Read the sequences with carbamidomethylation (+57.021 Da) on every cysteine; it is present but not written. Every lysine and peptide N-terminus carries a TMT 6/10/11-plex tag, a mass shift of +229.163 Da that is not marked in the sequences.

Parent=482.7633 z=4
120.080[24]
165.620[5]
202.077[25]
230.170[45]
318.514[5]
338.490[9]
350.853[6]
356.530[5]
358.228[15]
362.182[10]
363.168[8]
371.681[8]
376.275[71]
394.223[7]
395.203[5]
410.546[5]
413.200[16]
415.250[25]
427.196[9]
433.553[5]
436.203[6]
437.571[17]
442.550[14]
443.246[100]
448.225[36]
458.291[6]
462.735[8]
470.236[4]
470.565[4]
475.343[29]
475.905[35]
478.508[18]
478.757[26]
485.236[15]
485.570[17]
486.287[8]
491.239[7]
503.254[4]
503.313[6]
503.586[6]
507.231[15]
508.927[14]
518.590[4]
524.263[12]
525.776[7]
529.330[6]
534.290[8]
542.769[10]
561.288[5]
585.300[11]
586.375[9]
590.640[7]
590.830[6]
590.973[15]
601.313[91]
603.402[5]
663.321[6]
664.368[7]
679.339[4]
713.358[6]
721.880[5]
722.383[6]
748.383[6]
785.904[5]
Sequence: no confident match

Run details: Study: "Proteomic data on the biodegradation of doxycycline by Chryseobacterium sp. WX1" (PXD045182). The sample was taken from Chryseobacterium sp. P567. Experimental condition: strain: WX1; material: cells; time: 24 h; medium: doxycycline degradation medium. Peptides were generated by digestion with trypsin. Data were collected with HCD fragmentation on Orbitrap Exploris 480.